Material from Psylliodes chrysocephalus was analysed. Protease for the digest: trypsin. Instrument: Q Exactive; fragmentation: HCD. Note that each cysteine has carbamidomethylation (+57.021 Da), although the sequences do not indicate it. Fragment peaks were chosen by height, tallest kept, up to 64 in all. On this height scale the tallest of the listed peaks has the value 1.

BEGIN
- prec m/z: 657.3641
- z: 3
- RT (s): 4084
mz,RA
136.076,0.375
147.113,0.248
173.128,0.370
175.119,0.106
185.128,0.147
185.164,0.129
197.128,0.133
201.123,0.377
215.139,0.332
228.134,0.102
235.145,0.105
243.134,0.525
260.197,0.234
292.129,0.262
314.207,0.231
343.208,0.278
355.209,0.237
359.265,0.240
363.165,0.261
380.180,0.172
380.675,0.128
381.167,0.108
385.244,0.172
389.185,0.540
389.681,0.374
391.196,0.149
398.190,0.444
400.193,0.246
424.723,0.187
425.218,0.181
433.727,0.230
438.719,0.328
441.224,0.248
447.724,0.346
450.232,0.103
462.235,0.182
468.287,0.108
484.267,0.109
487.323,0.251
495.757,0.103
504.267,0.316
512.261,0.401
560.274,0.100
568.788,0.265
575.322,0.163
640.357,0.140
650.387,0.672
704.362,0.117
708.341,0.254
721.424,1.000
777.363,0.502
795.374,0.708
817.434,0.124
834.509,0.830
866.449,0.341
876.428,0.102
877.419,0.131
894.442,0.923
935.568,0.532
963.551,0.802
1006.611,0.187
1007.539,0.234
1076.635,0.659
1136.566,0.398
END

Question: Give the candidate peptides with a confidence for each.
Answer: ERNPPNSVLEIAYQVLK (firm, 99%)

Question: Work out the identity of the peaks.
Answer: [(136.08, "Imm-Y"), (147.11, "y1"), (185.13, "IA internal"), (215.14, "LE-CO internal"), (228.13, "QV internal"), (243.13, "LE internal"), (260.20, "y2"), (292.13, "YQ internal"), (359.27, "y3"), (363.17, "AYQ internal"), (389.19, "b7-H2O²⁺"), (389.68, "b7-NH3²⁺"), (391.20, "YQV internal"), (398.19, "b7²⁺"), (400.19, "b3"), (438.72, "b8-H2O²⁺"), (447.72, "b8²⁺"), (462.24, "AYQV internal"), (487.32, "y4"), (495.76, "b9-NH3²⁺"), (504.27, "b9²⁺"), (560.27, "b10-NH3²⁺"), (568.79, "b10²⁺"), (650.39, "y5"), (708.34, "b6"), (721.42, "y6"), (777.36, "b7-H2O"), (795.37, "b7"), (834.51, "y7"), (866.45, "a8"), (876.43, "b8-H2O"), (877.42, "b8-NH3"), (894.44, "b8"), (963.55, "y8"), (1076.64, "y9"), (1136.57, "b10")]